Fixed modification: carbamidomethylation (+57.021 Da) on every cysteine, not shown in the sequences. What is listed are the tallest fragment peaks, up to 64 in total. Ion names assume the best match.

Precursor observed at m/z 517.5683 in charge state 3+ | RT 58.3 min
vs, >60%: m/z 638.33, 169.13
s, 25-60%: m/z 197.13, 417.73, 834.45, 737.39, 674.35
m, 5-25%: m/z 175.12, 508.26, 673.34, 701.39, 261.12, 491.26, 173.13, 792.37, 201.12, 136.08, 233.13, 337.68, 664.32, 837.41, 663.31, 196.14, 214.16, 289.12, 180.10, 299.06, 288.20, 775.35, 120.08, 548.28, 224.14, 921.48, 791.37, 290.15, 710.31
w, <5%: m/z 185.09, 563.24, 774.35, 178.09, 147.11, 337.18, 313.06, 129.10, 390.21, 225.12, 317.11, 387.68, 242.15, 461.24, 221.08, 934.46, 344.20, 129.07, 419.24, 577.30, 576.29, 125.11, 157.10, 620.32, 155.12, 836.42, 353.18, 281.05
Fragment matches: 120.08: imm. F; 175.12: y(1); 197.13: b(2)-CH4SO; 233.13: a(2); 261.12: b(2); 290.15: y(2); 563.24: y(5); 710.31: y(6)
Peptide call: LM[Oxidation]DLQSHFGTDDR (strong)
Modifications: oxidation on M2 | Chemical formula: C64H99N19O24S | Mass error: -0.0 ppm | Bond coverage: 5 of 12 | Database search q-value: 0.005 | Organism: Homo sapiens | Neutral mass: 1549.683 Da | Order taken from the database: L1-M2, D3-H7, G9-D11

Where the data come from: Derived from Homo sapiens. Recorded for this sample: strain: MOLM-14; material: cells; genotype: NRAS G12C; extract: multiplexed kinase inhibitor bead enrichment. Digestion enzyme: trypsin. Peptides were fragmented with HCD and the spectra were recorded on Q Exactive HF.